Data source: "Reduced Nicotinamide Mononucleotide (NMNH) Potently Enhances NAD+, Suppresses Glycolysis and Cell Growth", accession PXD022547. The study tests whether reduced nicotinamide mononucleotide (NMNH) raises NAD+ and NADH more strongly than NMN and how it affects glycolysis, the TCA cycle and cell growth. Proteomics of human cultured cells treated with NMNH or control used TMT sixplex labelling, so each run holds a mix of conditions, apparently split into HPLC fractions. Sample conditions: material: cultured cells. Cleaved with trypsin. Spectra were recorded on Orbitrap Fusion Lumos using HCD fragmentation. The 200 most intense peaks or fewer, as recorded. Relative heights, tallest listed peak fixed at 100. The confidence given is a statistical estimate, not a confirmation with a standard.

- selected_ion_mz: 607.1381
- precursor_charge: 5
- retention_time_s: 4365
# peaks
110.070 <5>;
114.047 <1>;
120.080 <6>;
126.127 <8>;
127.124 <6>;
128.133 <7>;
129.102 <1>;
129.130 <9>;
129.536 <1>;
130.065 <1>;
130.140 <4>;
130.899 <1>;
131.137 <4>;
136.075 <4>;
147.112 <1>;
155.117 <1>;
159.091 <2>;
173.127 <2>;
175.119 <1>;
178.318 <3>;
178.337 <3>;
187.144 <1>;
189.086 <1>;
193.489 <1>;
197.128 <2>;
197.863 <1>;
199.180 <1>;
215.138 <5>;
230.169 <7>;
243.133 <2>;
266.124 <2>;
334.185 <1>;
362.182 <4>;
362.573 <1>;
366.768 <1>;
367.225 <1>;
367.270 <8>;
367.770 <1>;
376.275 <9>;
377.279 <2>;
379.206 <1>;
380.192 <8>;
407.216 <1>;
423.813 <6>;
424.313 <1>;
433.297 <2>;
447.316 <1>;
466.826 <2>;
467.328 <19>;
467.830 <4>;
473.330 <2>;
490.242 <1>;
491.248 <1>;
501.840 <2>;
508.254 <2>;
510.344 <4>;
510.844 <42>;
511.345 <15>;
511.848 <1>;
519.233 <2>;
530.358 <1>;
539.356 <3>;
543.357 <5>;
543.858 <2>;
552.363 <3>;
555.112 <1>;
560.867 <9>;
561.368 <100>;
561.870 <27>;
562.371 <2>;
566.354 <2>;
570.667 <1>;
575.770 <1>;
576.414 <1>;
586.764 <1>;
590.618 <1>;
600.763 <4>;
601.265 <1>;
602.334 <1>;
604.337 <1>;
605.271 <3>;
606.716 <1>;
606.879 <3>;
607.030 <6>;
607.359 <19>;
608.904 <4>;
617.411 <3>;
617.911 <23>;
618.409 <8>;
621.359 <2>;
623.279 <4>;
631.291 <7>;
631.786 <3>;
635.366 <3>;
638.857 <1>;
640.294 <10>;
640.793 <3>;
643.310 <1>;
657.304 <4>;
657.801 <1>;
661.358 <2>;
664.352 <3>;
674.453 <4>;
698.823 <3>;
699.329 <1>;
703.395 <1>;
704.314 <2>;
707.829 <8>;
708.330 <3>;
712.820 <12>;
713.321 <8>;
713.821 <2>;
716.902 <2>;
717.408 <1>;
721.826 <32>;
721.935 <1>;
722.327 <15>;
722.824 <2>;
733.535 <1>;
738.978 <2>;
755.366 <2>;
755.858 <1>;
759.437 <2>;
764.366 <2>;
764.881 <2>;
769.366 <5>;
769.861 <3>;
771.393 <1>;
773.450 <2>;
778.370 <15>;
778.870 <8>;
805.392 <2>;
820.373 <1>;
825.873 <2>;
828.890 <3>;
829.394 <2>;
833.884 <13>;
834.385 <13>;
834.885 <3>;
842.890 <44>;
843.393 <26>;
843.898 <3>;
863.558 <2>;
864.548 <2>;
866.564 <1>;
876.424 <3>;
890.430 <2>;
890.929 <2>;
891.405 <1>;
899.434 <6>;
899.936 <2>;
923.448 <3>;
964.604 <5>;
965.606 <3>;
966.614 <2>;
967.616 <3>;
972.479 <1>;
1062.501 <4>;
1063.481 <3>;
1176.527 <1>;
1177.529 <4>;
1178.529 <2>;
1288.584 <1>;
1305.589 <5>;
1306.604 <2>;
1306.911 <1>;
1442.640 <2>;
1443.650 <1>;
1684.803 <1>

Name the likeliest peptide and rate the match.
EIHQDWANREYIEIITSSIK[+229.1629]K[+229.1629]
Reliability: secure, 99%
Runners-up: nothing close

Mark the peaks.
376.275: y1, 733.535: y2, 367.270: y2^2+, 423.813: y3^2+, 467.328: y4^2+, 510.844: y5^2+, 561.368: y6^2+, 617.911: y7^2+, 674.453: y8^2+, 738.978: y9^2+, 243.133: b2, 380.192: b3, 508.254: b4, 623.279: b5, 575.770: b9^2+, 640.294: b10^2+, 1442.640: b11, 721.826: b11^2+, 778.370: b12^2+, 842.890: b13^2+, 899.434: b14^2+, 501.840: y5-18^2+, 552.363: y6-18^2+, 608.904: y7-18^2+, 362.182: b3-18, 490.242: b4-18, 605.271: b5-18, 631.291: b10-18^2+, 712.820: b11-18^2+, 769.366: b12-18^2+, 833.884: b13-18^2+, 890.430: b14-18^2+, 215.138: a2, 189.086: TS internal, 266.124: HQ internal, 379.206: IHQ internal, 110.070: imm. H, 136.075: imm. Y, 159.091: imm. W, 230.169: tag ion, 126.127: tag reporter, 127.124: tag reporter, 128.133: tag reporter, 129.130: tag reporter, 130.140: tag reporter, 131.137: tag reporter, 367.770: y2^2+ isotope, 377.279: y1 isotope, 424.313: y3^2+ isotope, 467.830: y4^2+ isotope, 511.345: y5^2+ isotope, 511.848: y5^2+ 2nd isotope, 561.870: y6^2+ isotope, 562.371: y6^2+ 2nd isotope, 618.409: y7^2+ isotope, 640.793: b10^2+ isotope, 713.321: b11-18^2+ isotope, 713.821: b11-18^2+ 2nd isotope, 722.327: b11^2+ isotope, 722.824: b11^2+ 2nd isotope, 769.861: b12-18^2+ isotope, 778.870: b12^2+ isotope, 834.385: b13-18^2+ isotope, 834.885: b13-18^2+ 2nd isotope, 843.393: b13^2+ isotope, 843.898: b13^2+ 2nd isotope, 890.929: b14-18^2+ isotope, 899.936: b14^2+ isotope, 1443.650: b11 isotope

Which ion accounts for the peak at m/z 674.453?
The m/z 674.453 peak is y8^2+, meaning the last 8 residues (IITSSIKK), charge 2+.